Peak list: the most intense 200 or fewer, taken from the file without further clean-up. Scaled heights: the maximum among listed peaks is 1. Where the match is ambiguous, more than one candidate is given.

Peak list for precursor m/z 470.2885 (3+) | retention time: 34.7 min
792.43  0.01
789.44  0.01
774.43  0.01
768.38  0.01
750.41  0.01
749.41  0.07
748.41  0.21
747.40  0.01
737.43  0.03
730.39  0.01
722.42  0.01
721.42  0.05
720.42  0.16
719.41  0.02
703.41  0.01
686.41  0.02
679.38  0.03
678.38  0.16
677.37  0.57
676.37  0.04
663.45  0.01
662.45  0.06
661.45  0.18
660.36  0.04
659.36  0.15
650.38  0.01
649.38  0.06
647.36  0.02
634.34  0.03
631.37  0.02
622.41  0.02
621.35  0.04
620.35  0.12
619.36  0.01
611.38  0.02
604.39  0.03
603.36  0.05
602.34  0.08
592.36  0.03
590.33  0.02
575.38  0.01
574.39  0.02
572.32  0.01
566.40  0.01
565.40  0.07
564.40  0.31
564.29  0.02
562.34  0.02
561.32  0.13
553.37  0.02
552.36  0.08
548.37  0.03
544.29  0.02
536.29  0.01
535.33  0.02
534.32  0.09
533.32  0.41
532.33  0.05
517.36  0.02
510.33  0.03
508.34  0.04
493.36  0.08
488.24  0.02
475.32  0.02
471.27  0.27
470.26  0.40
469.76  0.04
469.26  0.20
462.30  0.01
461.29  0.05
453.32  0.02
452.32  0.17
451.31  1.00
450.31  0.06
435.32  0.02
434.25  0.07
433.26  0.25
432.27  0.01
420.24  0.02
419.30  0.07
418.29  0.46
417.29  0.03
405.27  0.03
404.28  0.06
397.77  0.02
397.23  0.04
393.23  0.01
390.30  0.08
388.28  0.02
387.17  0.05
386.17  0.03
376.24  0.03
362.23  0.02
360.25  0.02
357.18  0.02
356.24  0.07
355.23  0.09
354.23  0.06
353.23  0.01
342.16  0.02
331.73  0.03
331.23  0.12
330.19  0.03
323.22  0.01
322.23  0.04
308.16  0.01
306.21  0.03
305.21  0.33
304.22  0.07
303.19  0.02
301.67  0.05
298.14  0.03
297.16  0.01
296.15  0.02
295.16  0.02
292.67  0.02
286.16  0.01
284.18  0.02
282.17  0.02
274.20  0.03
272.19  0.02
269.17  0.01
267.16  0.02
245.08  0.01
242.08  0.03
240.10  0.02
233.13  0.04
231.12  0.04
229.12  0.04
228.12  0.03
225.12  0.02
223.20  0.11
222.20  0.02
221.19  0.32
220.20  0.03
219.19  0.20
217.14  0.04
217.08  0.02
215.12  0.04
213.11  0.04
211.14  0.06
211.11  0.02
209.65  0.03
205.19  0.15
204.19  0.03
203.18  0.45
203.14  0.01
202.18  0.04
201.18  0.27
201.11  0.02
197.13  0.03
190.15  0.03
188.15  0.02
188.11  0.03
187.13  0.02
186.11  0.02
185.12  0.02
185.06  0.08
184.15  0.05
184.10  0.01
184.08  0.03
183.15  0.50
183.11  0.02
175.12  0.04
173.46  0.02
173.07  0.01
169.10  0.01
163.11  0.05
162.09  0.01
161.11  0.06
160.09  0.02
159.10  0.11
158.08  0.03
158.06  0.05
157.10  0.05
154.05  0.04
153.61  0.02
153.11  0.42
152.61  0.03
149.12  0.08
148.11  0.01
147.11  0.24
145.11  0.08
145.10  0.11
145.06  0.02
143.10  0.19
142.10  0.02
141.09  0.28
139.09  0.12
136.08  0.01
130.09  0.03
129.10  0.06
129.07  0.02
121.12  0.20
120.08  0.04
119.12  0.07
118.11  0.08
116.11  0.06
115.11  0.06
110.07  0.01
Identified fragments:
y1 +K(itraq8): 451.31
y2 +I: 564.40
y3 +P: 661.45
y3 2+: 331.23
b1 +(itraq8)-L: 418.29
b2 +D: 533.32
b3 +S: 620.35
b4 +G: 677.37
b5 +A: 748.41
b3-H2O: 602.34
b4-H2O: 659.36
b5-H2O: 730.39
a1: 390.30
a3: 592.36
a4: 649.38
a5: 720.42
tag reporter: 115.11
tag reporter: 116.11
tag reporter: 118.11
tag reporter: 119.12
tag reporter: 121.12
y3 2+ isotope: 331.73
b1 isotope: 419.30
y1 isotope: 452.32
y1 2nd isotope: 453.32
b2 isotope: 534.32
b2 2nd isotope: 535.33
y2 isotope: 565.40
b3 isotope: 621.35
a4 isotope: 650.38
y3 isotope: 662.45
b4 isotope: 678.38
b4 2nd isotope: 679.38
a5 isotope: 721.42
a5 2nd isotope: 722.42
b5 isotope: 749.41
Peptide call: (itraq8)-LDSGAPIK(itraq8)
Reliability: 99%
PTMs: an iTRAQ 8-plex tag on the N-terminus and an iTRAQ 8-plex tag on K8
Calculated mass: 1407.8547 Da
Explained intensity: 36%
Bonds covered: 7 of 7
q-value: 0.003
Measured neutral mass: 1407.844 Da
Peptide ends: one end was not made by the enzyme
Order not shown by the fragments: none

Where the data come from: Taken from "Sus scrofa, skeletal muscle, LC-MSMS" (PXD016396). Species sampled: Sus scrofa domesticus. Conditions of this sample: run type: fraction series; strain: Duroc x Landrace x Large White crossbred; material: longissimus dorsi skeletal muscle; multiplexed diets: control (1.31% lysine), lysine deficiency (0.83% lysine), lysine rescue, pooled reference; fraction: 12. The digestion used trypsin. Recorded with HCD fragmentation (instrument: Orbitrap Fusion).